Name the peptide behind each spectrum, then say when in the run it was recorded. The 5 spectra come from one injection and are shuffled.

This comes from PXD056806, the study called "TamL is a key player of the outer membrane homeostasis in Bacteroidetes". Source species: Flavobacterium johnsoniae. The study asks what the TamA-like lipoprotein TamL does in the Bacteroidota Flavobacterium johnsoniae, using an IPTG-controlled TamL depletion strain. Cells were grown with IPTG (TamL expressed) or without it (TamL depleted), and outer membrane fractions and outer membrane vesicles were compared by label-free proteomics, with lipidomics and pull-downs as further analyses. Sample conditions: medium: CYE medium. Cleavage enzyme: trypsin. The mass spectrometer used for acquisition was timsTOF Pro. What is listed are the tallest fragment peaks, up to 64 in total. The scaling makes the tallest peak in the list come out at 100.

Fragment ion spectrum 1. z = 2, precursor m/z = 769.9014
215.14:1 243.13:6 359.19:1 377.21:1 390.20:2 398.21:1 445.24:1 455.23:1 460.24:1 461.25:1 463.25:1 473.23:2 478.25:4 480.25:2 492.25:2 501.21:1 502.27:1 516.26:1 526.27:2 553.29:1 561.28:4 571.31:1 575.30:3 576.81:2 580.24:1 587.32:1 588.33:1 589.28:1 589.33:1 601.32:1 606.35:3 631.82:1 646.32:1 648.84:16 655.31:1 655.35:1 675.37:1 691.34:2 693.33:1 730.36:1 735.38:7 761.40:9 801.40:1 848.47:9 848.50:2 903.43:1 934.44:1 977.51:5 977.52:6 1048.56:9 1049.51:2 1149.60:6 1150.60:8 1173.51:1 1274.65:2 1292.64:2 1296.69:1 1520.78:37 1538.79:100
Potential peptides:
* EIFTAELEKTETK, 99%
Matched peaks: 215.14 -> a2 | 243.13 -> b2 | 359.19 -> y3-H2O | 377.21 -> y3 | 390.20 -> b3 | 460.24 -> y4-H2O | 473.23 -> b4-H2O | 478.25 -> y4 | 480.25 -> y8-H2O++ | 516.26 -> y9-NH3++ | 575.30 -> y10++ | 588.33 -> y5-H2O | 589.33 -> y5-NH3 | 606.35 -> y5 | 646.32 -> b11++ | 648.84 -> y11++ | 691.34 -> b6 | 735.38 -> y6 | 761.40 -> precursor-NH3++ | 848.47 -> y7 | 977.52 -> y8 | 1048.56 -> y9 | 1149.60 -> y10 | 1150.60 -> y10 isotope | 1296.69 -> y11 | 1538.79 -> precursor
RT: 47.6 min

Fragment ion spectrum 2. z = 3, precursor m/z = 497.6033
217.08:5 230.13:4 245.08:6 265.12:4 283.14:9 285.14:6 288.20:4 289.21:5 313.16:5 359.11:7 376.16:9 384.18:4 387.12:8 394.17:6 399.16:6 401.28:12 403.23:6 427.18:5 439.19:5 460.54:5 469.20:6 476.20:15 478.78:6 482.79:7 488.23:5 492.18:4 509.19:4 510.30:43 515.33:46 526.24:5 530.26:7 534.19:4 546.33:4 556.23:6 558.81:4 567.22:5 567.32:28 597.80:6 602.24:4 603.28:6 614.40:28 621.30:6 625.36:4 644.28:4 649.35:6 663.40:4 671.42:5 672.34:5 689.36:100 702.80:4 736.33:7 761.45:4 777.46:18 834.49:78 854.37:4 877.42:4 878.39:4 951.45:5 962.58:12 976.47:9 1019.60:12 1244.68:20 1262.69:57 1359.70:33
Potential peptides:
* IDENGKGYVNIIR, 99%
Matched peaks: 245.08 -> DE internal | 288.20 -> y2 | 401.28 -> y3 | 510.30 -> y9++ | 515.33 -> y4 | 558.81 -> y10-NH3++ | 567.32 -> y10++ | 614.40 -> y5 | 689.36 -> y12++ | 777.46 -> y6 | 834.49 -> y7 | 877.42 -> b8 | 962.58 -> y8 | 976.47 -> b9 | 1019.60 -> y9 | 1244.68 -> y11-H2O | 1262.69 -> y11 | 1359.70 -> y12-H2O
RT: 41.6 min

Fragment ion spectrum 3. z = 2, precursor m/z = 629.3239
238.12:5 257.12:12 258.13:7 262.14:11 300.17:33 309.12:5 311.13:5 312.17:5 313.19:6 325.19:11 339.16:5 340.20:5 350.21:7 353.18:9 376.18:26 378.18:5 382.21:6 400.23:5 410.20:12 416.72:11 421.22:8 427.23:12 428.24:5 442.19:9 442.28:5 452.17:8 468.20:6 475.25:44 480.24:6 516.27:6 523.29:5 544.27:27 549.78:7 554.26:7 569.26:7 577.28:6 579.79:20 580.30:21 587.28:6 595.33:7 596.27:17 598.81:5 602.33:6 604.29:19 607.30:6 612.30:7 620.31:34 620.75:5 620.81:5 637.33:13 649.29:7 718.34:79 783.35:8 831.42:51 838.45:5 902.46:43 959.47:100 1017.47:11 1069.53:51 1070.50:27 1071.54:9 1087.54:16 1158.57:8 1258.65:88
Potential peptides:
* VAQGALNEVNDK, 99%
Matched peaks: 257.12 -> AQG internal | 262.14 -> y2 | 339.16 -> b4-NH3 | 376.18 -> y3 | 410.20 -> b5-NH3 | 427.23 -> b5 | 475.25 -> y4 | 480.24 -> y9++ | 523.29 -> b6-NH3 | 544.27 -> y10++ | 579.79 -> y11++ | 580.30 -> y11++ isotope | 604.29 -> y5 | 620.31 -> precursor-H2O++ | 620.81 -> precursor-NH3++ | 637.33 -> b7-NH3 | 718.34 -> y6 | 831.42 -> y7 | 902.46 -> y8 | 959.47 -> y9 | 1069.53 -> y10-H2O | 1070.50 -> y10-NH3 | 1087.54 -> y10 | 1158.57 -> y11
RT: 19.6 min

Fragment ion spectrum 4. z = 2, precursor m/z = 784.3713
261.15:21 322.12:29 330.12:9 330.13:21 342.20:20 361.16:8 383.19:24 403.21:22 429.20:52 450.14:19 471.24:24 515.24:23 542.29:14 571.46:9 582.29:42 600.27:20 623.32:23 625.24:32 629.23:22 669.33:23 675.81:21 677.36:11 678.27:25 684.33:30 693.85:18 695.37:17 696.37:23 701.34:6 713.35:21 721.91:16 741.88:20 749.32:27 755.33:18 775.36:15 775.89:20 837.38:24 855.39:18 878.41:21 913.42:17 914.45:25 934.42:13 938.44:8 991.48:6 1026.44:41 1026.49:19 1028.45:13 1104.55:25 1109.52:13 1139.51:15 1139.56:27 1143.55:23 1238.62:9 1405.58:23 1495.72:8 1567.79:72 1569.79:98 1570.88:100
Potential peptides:
* AEEVINGC[+57.0215]ISYANK, 99%
Matched peaks: 261.15 -> y2 | 330.13 -> b3 | 361.16 -> C[+57.0215]IS internal | 429.20 -> b4 | 542.29 -> b5 | 582.29 -> y5 | 677.36 -> y6-H2O | 684.33 -> y12++ | 695.37 -> y6 | 713.35 -> b7 | 775.36 -> precursor-H2O++ | 837.38 -> y7-H2O | 1026.49 -> y9 | 1139.56 -> y10 | 1238.62 -> y11
RT: 39.9 min

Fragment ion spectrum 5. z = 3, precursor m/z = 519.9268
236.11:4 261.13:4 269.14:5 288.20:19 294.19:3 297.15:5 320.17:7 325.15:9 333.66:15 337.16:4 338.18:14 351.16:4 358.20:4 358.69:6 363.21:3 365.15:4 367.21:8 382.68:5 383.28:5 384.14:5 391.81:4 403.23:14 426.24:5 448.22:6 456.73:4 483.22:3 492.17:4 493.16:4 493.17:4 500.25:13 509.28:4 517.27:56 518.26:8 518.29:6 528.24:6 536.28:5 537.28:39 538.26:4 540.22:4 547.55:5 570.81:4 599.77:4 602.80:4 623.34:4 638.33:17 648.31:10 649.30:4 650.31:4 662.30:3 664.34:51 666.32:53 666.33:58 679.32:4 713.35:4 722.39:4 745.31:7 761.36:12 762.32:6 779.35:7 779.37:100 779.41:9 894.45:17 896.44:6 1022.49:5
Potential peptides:
* SLHAQEIDFNDIR, 99%
Matched peaks: 269.14 -> b5++ | 288.20 -> y2 | 320.17 -> b3-H2O | 325.15 -> b6-NH3++ | 333.66 -> b6++ | 337.16 -> HAQ internal | 338.18 -> b3 | 403.23 -> y3 | 492.17 -> DFND internal | 500.25 -> y4-NH3 | 509.28 -> a5 | 517.27 -> y4 | 537.28 -> b5 | 638.33 -> a6 | 648.31 -> b6-H2O | 649.30 -> b6-NH3 | 664.34 -> y5 | 666.32 -> b6 | 679.32 -> y11++ | 761.36 -> y6-H2O | 779.37 -> y6 | 779.41 -> b7
RT: 52.5 min